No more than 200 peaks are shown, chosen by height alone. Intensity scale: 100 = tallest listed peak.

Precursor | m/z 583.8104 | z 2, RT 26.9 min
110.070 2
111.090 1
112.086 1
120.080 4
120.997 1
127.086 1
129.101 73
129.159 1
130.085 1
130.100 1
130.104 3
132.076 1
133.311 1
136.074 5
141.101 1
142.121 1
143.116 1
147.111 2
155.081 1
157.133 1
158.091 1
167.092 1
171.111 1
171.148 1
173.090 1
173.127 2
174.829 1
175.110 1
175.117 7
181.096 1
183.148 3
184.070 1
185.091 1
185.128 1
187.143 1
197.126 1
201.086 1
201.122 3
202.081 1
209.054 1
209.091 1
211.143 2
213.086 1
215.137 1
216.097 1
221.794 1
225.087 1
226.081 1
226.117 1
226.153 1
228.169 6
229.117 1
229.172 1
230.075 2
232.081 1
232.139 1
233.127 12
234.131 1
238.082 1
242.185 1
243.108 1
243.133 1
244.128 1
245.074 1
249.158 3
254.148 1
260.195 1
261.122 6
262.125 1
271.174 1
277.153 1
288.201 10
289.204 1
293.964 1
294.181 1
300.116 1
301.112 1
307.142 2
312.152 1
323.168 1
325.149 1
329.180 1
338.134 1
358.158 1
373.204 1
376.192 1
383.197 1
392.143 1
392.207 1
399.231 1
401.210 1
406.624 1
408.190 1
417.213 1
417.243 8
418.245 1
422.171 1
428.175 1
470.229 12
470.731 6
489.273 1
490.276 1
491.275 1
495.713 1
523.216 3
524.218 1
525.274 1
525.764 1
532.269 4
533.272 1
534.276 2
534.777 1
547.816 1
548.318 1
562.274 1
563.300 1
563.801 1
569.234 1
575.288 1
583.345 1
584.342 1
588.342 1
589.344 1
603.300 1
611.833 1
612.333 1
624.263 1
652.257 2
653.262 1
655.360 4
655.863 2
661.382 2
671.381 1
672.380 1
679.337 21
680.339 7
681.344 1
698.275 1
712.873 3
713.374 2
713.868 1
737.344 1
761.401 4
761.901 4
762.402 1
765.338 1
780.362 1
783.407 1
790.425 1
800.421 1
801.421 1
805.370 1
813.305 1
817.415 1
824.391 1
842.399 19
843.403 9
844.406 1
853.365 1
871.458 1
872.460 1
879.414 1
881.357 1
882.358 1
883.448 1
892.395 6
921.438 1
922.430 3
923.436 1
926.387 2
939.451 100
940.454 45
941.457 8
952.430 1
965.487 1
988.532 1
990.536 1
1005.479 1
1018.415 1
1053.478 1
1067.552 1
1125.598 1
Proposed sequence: VKPYFDEIR
Match probability: 0.99
Runners-up: -
PTMs: none
Elemental formula: C55H83N13O15
Calculated monoisotopic mass: 1165.6132 Da
Precursor mass error: -5.9 ppm
Share of listed intensity explained: 62%
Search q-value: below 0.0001
Protein match: Glutamine synthetase, catalytic region (Fjoh_2345, A5FHE2)
Residues: 694-702
Protein's organism: Flavobacterium johnsoniae
Precursor neutral mass: 1165.606 Da
Order taken from the database: none
Identified fragments: 112.086 immonium R-NH3, 120.080 immonium F, 136.074 immonium Y, 158.091 y1-NH3, 175.117 y1, 211.143 b2-NH3, 215.137 internal EI-CO, 226.153 internal KP, 228.169 b2, 229.172 b2 isotope, 233.127 internal PY-CO, 234.131 internal PY-CO isotope, 243.133 internal EI, 245.074 internal DE, 261.122 internal PY, 262.125 internal PY isotope, 271.174 y2-NH3, 288.201 y2, 289.204 y2 isotope, 358.158 internal DEI, 392.143 internal FDE, 399.231 y3-H2O, 408.190 internal PYF, 417.243 y3, 418.245 y3 isotope, 470.229 y7++, 470.731 y7++ isotope, 523.216 internal PYFD, 524.218 internal PYFD isotope, 525.274 y8-H2O++, 525.764 y8-NH3++, 532.269 y4, 533.272 y4 isotope, 534.276 y8++, 534.777 y8++ isotope, 652.257 internal PYFDE, 653.262 internal PYFDE isotope, 679.337 y5, 680.339 y5 isotope, 681.344 y5 2nd isotope, 765.338 internal PYFDEI, 824.391 y6-H2O, 842.399 y6, 843.403 y6 isotope, 844.406 y6 2nd isotope, 879.414 b7, 921.438 y7-H2O, 922.430 y7-NH3, 923.436 y7-NH3 isotope, 939.451 y7, 940.454 y7 isotope, 941.457 y7 2nd isotope, 1067.552 y8

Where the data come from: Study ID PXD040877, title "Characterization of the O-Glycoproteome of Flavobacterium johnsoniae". The biological source of the sample is Flavobacterium johnsoniae UW101. Proteolytic enzyme: trypsin. MS instrument: Orbitrap Fusion Lumos.